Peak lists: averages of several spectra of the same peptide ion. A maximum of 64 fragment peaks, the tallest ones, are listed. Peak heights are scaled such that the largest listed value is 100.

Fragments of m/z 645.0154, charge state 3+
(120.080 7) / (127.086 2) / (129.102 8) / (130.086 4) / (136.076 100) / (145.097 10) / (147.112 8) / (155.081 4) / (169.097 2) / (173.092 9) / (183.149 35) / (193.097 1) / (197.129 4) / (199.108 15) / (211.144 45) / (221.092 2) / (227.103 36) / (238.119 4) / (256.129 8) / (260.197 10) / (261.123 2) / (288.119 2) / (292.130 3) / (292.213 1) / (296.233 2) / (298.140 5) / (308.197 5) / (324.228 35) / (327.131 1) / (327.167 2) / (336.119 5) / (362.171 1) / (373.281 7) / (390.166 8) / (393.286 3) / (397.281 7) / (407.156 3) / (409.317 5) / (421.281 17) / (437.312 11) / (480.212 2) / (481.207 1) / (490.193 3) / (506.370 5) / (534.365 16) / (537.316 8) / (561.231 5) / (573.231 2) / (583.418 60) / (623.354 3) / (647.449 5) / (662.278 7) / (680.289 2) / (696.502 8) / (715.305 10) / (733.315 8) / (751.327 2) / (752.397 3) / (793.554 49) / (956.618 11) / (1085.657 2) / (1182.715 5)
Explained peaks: 136.076 is Imm-Y; 583.418 is y5+; 793.554 is y7+; 211.144 is internal-PL; 227.103 is internal-PE; 183.149 is internal-PL-CO; 324.228 is internal-LPL; 421.281 is internal-PLPL; 534.365 is internal-PLPLI; 199.108 is internal-PE-CO; 437.312 is internal-LPLI; 956.618 is y8+; 260.197 is y2+; 145.097 is a2+; 173.092 is b2+; 390.166 is internal-PEY; 256.129 is b3-H2O+; 129.102 is y1-H2O+; 696.502 is y6+; 733.315 is b8-H2O+; 147.112 is y1+; 397.281 is y7++; 373.281 is y3+; 662.278 is b7-H2O+; 1182.715 is y10+; 647.449 is internal-PLPLII; 308.197 is internal-PLP; 298.140 is internal-APE; 336.119 is internal-DGY; 155.081 is b2-H2O+; 130.086 is y1-NH3+; 407.156 is internal-ADGY; 292.130 is internal-GYA; 288.119 is internal-TAD; 751.327 is b8+; 261.123 is internal-YP; 221.092 is internal-GY; 169.097 is internal-AP; 327.167 is b4-H2O+; 680.289 is b7+; 1085.657 is y9+; 193.097 is internal-GY-CO; 292.213 is y5++
Rank 1: ATTADGYAPEYPLPLIIK
Conf.: very high, 99%
PTMs: none
Molecular formula: C91H141N19O27
Explained intensity: 89%
Backbone bonds with an ion: 11 of 17
Source protein: Desmocollin-1 (DSC1, Q08554)
Species: Homo sapiens
Stretches of unproven order: A1-T2, T3-Y7, P14-L15

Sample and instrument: The sample material stems from Homo sapiens. The spectra were recorded with HCD fragmentation.